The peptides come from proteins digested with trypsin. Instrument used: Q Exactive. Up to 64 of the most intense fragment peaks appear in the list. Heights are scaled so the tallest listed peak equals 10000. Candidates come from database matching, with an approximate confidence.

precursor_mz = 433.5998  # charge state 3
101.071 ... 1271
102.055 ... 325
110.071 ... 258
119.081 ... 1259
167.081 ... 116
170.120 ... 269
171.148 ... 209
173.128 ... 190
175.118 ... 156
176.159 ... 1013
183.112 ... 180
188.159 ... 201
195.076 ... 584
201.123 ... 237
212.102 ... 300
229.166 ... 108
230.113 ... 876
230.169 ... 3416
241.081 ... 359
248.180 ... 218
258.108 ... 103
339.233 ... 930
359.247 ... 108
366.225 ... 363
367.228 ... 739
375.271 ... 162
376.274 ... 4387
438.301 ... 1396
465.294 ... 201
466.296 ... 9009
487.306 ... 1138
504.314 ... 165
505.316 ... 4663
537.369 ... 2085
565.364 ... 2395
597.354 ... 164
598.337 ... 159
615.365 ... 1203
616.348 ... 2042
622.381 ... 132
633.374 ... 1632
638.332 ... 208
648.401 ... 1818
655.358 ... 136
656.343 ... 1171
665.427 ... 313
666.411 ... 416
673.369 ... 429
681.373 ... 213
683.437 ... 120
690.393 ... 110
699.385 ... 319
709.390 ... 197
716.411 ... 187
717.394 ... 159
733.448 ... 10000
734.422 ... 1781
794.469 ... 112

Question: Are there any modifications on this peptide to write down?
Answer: Reportable modification: yes; a TMT 6/10/11-plex tag on the N-terminus and a TMT 6/10/11-plex tag on K7.

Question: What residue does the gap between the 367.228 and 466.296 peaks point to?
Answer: Spacing 99.068 -> valine (V), residue mass 99.068.

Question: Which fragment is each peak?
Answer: 376.274 = y1, 505.316 = y2, 633.374 = y3, 734.422 = y4, 367.228 = b1, 466.296 = b2, 565.364 = b3, 666.411 = b4, 794.469 = b5, 359.247 = y1-NH3, 487.306 = y2-H2O, 615.365 = y3-H2O, 616.348 = y3-NH3, 716.411 = y4-H2O, 717.394 = y4-NH3, 648.401 = b4-H2O, 339.233 = a1, 438.301 = a2, 537.369 = a3, 173.128 = VT-CO internal, 183.112 = VT-H2O internal, 201.123 = VT internal, 212.102 = TQ-H2O internal, 230.113 = TQ internal, 258.108 = QE internal, 101.071 = immonium Q, 102.055 = immonium E, 110.071 = immonium H, 230.169 = tag ion

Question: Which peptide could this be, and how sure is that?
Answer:
* [+229.1629]-HVVTQEK[+229.1629] (0.99)

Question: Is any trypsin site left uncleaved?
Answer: No site was missed.

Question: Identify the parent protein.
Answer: Thypedin (NEMVEDRAFT_v1g238389, A7RHW3), residues 175 to 181.

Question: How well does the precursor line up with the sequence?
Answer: The m/z should be 433.5993 in theory, so the error is +1.2 ppm.